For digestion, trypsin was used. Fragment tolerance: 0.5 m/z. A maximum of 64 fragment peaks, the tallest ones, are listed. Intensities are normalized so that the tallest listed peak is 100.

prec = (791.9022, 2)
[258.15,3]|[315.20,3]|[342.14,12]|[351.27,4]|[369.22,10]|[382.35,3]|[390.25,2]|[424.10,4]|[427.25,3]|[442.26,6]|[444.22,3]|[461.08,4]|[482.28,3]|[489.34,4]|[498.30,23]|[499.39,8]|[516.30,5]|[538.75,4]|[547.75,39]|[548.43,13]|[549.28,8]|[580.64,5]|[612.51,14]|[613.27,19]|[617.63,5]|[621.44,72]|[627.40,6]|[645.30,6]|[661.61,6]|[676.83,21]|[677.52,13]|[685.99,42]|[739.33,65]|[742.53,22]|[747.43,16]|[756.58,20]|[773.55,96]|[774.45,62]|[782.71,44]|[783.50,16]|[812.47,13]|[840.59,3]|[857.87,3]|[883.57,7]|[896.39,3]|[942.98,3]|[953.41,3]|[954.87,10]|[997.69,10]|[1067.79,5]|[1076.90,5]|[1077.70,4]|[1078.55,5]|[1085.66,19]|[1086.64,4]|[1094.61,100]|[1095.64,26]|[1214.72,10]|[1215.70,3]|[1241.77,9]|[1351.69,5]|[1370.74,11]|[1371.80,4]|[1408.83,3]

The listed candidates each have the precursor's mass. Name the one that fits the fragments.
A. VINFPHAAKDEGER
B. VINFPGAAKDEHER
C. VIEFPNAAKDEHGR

Selected: C, VIEFPNAAKDEHGR.

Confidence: 99%
Peak labels:
342.14 b3
351.27 y3-H2O
369.22 y3
442.26 y8²⁺
489.34 b4
498.30 y4
547.75 y10²⁺
612.51 y11-H2O²⁺
613.27 y5
621.44 y11²⁺
676.83 y12-H2O²⁺ or b12²⁺
685.99 y12²⁺
742.53 y13²⁺
782.71 precursor-H2O²⁺
812.47 y7
883.57 y8
997.69 y9
1085.66 b10
1086.64 b10 M+1
1094.61 y10
1095.64 y10 M+1
1214.72 b11
1215.70 b11 M+1
1241.77 y11
1351.69 b12
1370.74 y12
1371.80 y12 M+1
1408.83 b13